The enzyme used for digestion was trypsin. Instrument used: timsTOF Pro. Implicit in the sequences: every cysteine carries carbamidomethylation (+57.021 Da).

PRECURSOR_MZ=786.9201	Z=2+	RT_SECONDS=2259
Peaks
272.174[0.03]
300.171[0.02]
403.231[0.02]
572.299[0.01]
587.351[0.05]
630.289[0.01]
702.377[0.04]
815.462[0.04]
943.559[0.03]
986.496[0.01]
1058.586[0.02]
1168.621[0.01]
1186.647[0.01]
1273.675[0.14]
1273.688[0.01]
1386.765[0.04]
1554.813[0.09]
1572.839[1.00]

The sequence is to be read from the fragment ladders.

Precursor at m/z 786.9201 and 2+, hence neutral mass 1571.826 Da.

For the y series, read from the C-terminus and start from water plus a proton (19.018):
y 403.231: +384.213 = an open gap
y 587.351: +184.120 = a gap that may be A + L/I (this step gives no order)
y 702.377: +115.026 = D
y 815.462: +113.085 = L/I
y 943.559: +128.097 = K
y 1058.586: +115.027 = D
y 1186.647: +128.061 = Q
y 1273.675: +87.028 = S
y 1386.765: +113.090 = L/I
From: last y ion; to: whole peptide (MH+); difference: 186.07 = W

Here is the b series, read from the N-terminus and starting from a proton (1.007):
b2 300.171: +299.164 = a gap that may be L/I + W (this step gives no order)
b 630.289: +330.118 = an open gap
b 986.496: +356.207 = an open gap

Partial sequence: WLSQDKLD{184.120}{384.213}. Leu and Ile weigh the same, so both are written L.

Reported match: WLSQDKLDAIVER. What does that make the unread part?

184.120 = AI (calculated 184.121)
384.213 = VER (calculated 384.212)
Its calculated mass is 1571.831 Da, and the precursor gives 1571.826.

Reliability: 0.99
Peaks accounted for: [(272.174, "a2"), (300.171, "b2"), (403.231, "y3"), (587.351, "y5"), (630.289, "b5"), (702.377, "y6"), (815.462, "y7"), (943.559, "y8"), (986.496, "b8"), (1058.586, "y9"), (1186.647, "y10"), (1273.675, "y11"), (1386.765, "y12"), (1572.839, "prec")]